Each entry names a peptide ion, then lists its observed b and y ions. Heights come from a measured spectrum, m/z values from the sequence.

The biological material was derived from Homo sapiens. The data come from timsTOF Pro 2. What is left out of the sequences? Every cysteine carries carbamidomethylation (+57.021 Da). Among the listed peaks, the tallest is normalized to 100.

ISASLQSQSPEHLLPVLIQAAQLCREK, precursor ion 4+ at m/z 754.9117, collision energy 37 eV
763.430 | 100 "y13^2+"
665.369 | 74 "y11^2+"
1209.152 | 72 "y21^2+"
552.285 | 64 "y9^2+"
975.504 | 60 "y8"
452.737 | 59 "y7^2+"
844.454 | 57 "b16^2+"
833.430 | 56 "y6"
359.193 | 54 "b4"
432.257 | 51 "y3"
633.310 | 51 "b12^2+"
705.371 | 50 "y5"
689.852 | 45 "b13^2+"
592.287 | 43 "y4"
945.043 | 41 "y16^2+"
1101.607 | 40 "y19^2+"
746.394 | 40 "b14^2+"
1058.091 | 36 "y18^2+"
819.972 | 32 "y14^2+"
1103.563 | 31 "y9"
608.827 | 23 "y10^2+"
1165.636 | 23 "y20^2+"
687.367 | 22 "b7"
1216.647 | 22 "y10"
902.458 | 20 "b9"
1273.181 | 9 "y22^2+"
1329.731 | 4 "y11"

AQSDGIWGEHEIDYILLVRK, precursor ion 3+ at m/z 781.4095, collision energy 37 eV
1072.063 | 100 "y18^2+"
628.450 | 71 "y5"
515.366 | 66 "y4"
452.803 | 58 "y7^2+"
792.941 | 55 "y13^2+"
885.981 | 49 "y14^2+"
1136.092 | 47 "y19^2+"
699.909 | 43 "y11^2+"
1028.547 | 43 "y17^2+"
1132.709 | 40 "y9"
857.889 | 40 "b15^2+"
287.135 | 39 "b3"
459.183 | 39 "b5"
764.430 | 38 "y12^2+"
303.214 | 37 "y2"
971.033 | 36 "y16^2+"
631.379 | 34 "y10^2+"
942.523 | 33 "y15^2+"
758.347 | 32 "b7"
1081.470 | 32 "b10"
815.368 | 28 "b8"
741.535 | 27 "y6"
572.267 | 25 "b6"
1098.558 | 25 "b19^2+"
801.347 | 24 "b14^2+"
1398.810 | 23 "y11"
541.239 | 23 "b10^2+"
402.282 | 21 "y3"
904.598 | 21 "y7"
944.411 | 19 "b9"
1438.623 | 19 "b13"
719.815 | 18 "b13^2+"
605.760 | 17 "b11^2+"
1019.625 | 15 "y8"
1584.874 | 14 "y13"
1601.687 | 13 "b14"
1261.751 | 9 "y10"

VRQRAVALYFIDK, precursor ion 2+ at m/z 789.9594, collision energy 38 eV
685.356 | 100 "y5"
1204.695 | 81 "b10"
1039.582 | 61 "y9"
894.563 | 46 "b8"
781.479 | 10 "b7"

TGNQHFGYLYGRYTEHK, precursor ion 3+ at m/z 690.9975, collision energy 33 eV
401.178 | 100 "b4"
527.259 | 83 "y8^2+"
685.305 | 78 "b6"
665.333 | 68 "y10^2+"
284.172 | 64 "y2"
894.410 | 61 "b15^2+"
697.834 | 59 "b12^2+"
1018.474 | 58 "b9"
835.907 | 54 "y13^2+"
273.119 | 52 "b3"
767.378 | 51 "y12^2+"
538.237 | 50 "b5"
1166.595 | 50 "y9"
693.844 | 48 "y11^2+"
962.940 | 48 "b16^2+"
956.958 | 45 "y15^2+"
899.937 | 40 "y14^2+"
1053.511 | 40 "y8"
905.390 | 28 "b8"
1386.680 | 25 "y11"
829.889 | 18 "b14^2+"

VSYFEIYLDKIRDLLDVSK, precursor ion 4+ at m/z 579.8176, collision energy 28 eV
910.512 | 100 "y15^2+"
789.448 | 73 "y13^2+"
674.408 | 65 "y6"
845.991 | 59 "y14^2+"
707.917 | 55 "y12^2+"
593.861 | 53 "y10^2+"

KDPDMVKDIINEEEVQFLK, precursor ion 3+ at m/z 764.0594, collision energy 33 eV
578.308 | 100 "b10^2+"
878.427 | 91 "b15^2+"
568.285 | 67 "y9^2+"
465.223 | 67 "b8^2+"
521.766 | 67 "b9^2+"
244.129 | 66 "b2"
1024.024 | 64 "y17^2+"
942.456 | 62 "b16^2+"
763.435 | 56 "y6"
635.329 | 54 "b11^2+"
624.827 | 50 "y10^2+"
1015.991 | 50 "b17^2+"
686.318 | 49 "b6"
892.477 | 49 "y7"
1081.538 | 49 "y18^2+"
407.265 | 47 "y3"
917.985 | 47 "y15^2+"
1135.563 | 45 "y9"
828.893 | 44 "b14^2+"
587.249 | 40 "b5"
764.372 | 39 "b13^2+"
1248.647 | 32 "y10"
634.392 | 25 "y5"
1042.524 | 23 "b9"
1155.608 | 20 "b10"
1476.758 | 18 "y12"
1021.520 | 17 "y8"
929.440 | 15 "b8"

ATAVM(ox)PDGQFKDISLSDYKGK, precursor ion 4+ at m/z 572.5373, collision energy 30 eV
899.455 | 100 "y16^2+"
897.468 | 70 "y8"
700.875 | 57 "y12^2+"
495.293 | 53 "y4"
697.352 | 53 "y6"
405.721 | 51 "y7^2+"
449.237 | 49 "y8^2+"
739.353 | 46 "b14^2+"
610.320 | 45 "y5"
972.972 | 44 "y17^2+"
563.293 | 44 "y10^2+"
343.198 | 44 "b4"
793.415 | 40 "y14^2+"
244.129 | 39 "b3"
204.134 | 38 "y2"
850.928 | 38 "y15^2+"
795.895 | 36 "b15^2+"
587.286 | 31 "b6"
332.229 | 30 "y3"
1390.667 | 29 "b13"
764.904 | 26 "y13^2+"
505.779 | 26 "y9^2+"
639.295 | 26 "b12^2+"
702.313 | 25 "b7"
887.393 | 24 "b9"
1010.552 | 23 "y9"
627.340 | 21 "y11^2+"
1253.674 | 17 "y11"
1022.506 | 16 "y18^2+"
490.233 | 16 "b5"
810.436 | 15 "y7"
1125.579 | 12 "y10"
1034.461 | 11 "b10"
1108.549 | 8 "y20^2+"
166.618 | 3 "y3^2+"

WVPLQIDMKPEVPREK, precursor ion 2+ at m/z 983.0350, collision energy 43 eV
854.473 | 100 "y7"
1113.609 | 85 "y9"
737.434 | 81 "b6"
1111.597 | 78 "b9"
1341.719 | 73 "y11"
529.309 | 70 "y4"
983.502 | 67 "b8"
1469.778 | 52 "y12"
982.568 | 30 "y8"
1337.692 | 27 "b11"

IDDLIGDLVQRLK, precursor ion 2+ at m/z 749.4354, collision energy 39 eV
928.557 | 100 "y8"
344.145 | 87 "b3"
457.229 | 85 "b4"
544.357 | 82 "y4"
570.313 | 72 "b5"
416.298 | 61 "y3"
1041.641 | 58 "y9"
871.536 | 45 "y7"
643.425 | 42 "y5"
855.446 | 42 "b8"
1269.753 | 41 "y11"
756.509 | 39 "y6"
229.118 | 35 "b2"
1351.758 | 32 "b12"
627.335 | 30 "b6"
1384.779 | 20 "y12"
1154.726 | 19 "y10"
1082.573 | 18 "b10"
1238.674 | 16 "b11"

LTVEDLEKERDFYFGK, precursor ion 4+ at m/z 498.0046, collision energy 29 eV
838.402 | 100 "y13^2+"
773.880 | 66 "y12^2+"
661.334 | 52 "y5"
659.825 | 40 "y10^2+"
664.838 | 32 "b11^2+"
595.304 | 26 "y9^2+"
514.266 | 24 "y4"
932.462 | 24 "y7"
887.936 | 23 "y14^2+"
351.203 | 22 "y3"
893.438 | 21 "b14^2+"
1061.505 | 21 "y8"
215.139 | 20 "b2"
331.171 | 19 "y5^2+"
531.256 | 18 "y8^2+"
443.250 | 12 "b4"
1189.600 | 12 "y9"
1328.669 | 12 "b11"
1318.643 | 12 "y10"
776.361 | 11 "y6"
716.367 | 8 "y11^2+"

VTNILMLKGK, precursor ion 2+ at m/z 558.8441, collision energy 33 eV
689.438 | 100 "y6"
1017.612 | 83 "y9"
445.313 | 83 "y4"
672.375 | 73 "b6"
315.166 | 66 "b3"
916.565 | 66 "y8"
802.522 | 65 "y7"
541.334 | 43 "b5"
576.354 | 37 "y5"
332.229 | 33 "y3"
785.459 | 20 "b7"
428.250 | 18 "b4"
970.575 | 15 "b9"

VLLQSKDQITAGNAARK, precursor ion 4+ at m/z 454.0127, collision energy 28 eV
687.390 | 100 "y7"
616.353 | 72 "y6"
559.331 | 59 "y5"
680.371 | 47 "y13^2+"
394.722 | 44 "y8^2+"
627.856 | 41 "b12^2+"
572.807 | 39 "y11^2+"
1029.580 | 38 "y10"
213.160 | 38 "b2"
788.437 | 30 "y8"
599.346 | 30 "b11^2+"
280.169 | 29 "y5^2+"
1144.607 | 29 "y11"
901.521 | 28 "y9"
912.515 | 26 "b8"
445.288 | 25 "y4"
374.251 | 25 "y3"
857.484 | 23 "y16^2+"
303.214 | 22 "y2"
744.400 | 19 "y14^2+"
636.855 | 11 "y12^2+"